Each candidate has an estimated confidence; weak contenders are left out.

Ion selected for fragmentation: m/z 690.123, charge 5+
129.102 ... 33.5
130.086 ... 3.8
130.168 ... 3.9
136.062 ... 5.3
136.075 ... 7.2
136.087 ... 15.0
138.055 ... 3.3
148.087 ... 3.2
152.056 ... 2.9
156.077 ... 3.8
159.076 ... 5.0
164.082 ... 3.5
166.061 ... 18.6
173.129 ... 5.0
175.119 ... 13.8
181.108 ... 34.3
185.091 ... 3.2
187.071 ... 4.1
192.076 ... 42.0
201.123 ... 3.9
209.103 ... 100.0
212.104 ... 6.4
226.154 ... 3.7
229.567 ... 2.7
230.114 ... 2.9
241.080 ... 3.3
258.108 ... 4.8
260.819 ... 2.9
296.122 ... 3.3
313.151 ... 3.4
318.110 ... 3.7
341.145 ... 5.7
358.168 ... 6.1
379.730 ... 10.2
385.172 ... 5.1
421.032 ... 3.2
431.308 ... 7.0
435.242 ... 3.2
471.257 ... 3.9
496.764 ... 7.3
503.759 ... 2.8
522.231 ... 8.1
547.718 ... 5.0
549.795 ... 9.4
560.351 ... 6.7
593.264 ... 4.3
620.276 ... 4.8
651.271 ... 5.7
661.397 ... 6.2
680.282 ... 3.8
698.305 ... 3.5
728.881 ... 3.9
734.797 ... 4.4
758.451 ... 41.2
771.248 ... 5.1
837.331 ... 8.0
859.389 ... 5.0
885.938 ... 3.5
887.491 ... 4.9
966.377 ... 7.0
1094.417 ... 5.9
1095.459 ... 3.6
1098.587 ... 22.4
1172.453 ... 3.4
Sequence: AHPSEAHEGEEQTSADAMIKNDPNEPTEKKR
Posterior probability: 90%
Formula: C141H224N44O55S; Monoisotopic mass: 3445.5804 Da; Backbone bonds with an ion: 10 of 30; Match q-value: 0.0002; Measured neutral mass: 3445.579 Da; Residues whose order the peaks leave open: A1-H2, P3-E5, H7-D22, P23-N24
Peak labels:
129.102 ... 33.5 (?)
130.086 ... 3.8 (?)
130.168 ... 3.9 (?)
136.062 ... 5.3 (?)
136.075 ... 7.2 (?)
136.087 ... 15.0 (?)
138.055 ... 3.3 (?)
148.087 ... 3.2 (?)
152.056 ... 2.9 (?)
156.077 ... 3.8 (?)
159.076 ... 5.0 (internal-SA)
164.082 ... 3.5 (?)
166.061 ... 18.6 (?)
173.129 ... 5.0 (?)
175.119 ... 13.8 (y1)
181.108 ... 34.3 (a2)
185.091 ... 3.2 (internal-PS)
187.071 ... 4.1 (internal-EG)
192.076 ... 42.0 (?)
201.123 ... 3.9 (?)
209.103 ... 100.0 (b2)
212.104 ... 6.4 (internal-PN)
226.154 ... 3.7 (?)
229.567 ... 2.7 (?)
230.114 ... 2.9 (internal-QT)
241.080 ... 3.3 (?)
258.108 ... 4.8 (internal-EQ)
260.819 ... 2.9 (?)
296.122 ... 3.3 (?)
313.151 ... 3.4 (?)
318.110 ... 3.7 (internal-DAM)
341.145 ... 5.7 (internal-PNE)
358.168 ... 6.1 (?)
379.730 ... 10.2 (y6(2+))
385.172 ... 5.1 (internal-PSEA)
421.032 ... 3.2 (?)
431.308 ... 7.0 (y3)
435.242 ... 3.2 (y7-H2O(2+))
471.257 ... 3.9 (internal-IKND)
496.764 ... 7.3 (?)
503.759 ... 2.8 (?)
522.231 ... 8.1 (b5)
547.718 ... 5.0 (?)
549.795 ... 9.4 (y9(2+))
560.351 ... 6.7 (y4)
593.264 ... 4.3 (b6)
620.276 ... 4.8 (?)
651.271 ... 5.7 (internal-PSEAHE)
661.397 ... 6.2 (y5)
680.282 ... 3.8 (?)
698.305 ... 3.5 (?)
728.881 ... 3.9 (?)
734.797 ... 4.4 (?)
758.451 ... 41.2 (y6)
771.248 ... 5.1 (?)
837.331 ... 8.0 (?)
859.389 ... 5.0 (?)
885.938 ... 3.5 (?)
887.491 ... 4.9 (y7)
966.377 ... 7.0 (?)
1094.417 ... 5.9 (?)
1095.459 ... 3.6 (?)
1098.587 ... 22.4 (y9)
1172.453 ... 3.4 (?)

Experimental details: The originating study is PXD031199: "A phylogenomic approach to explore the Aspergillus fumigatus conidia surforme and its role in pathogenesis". Recorded for this sample: material: conidial surface peptides (trypsin shaving); medium: potato dextrose agar. Proteolysis: trypsin. The mass spectrometer used for acquisition was Q Exactive HF.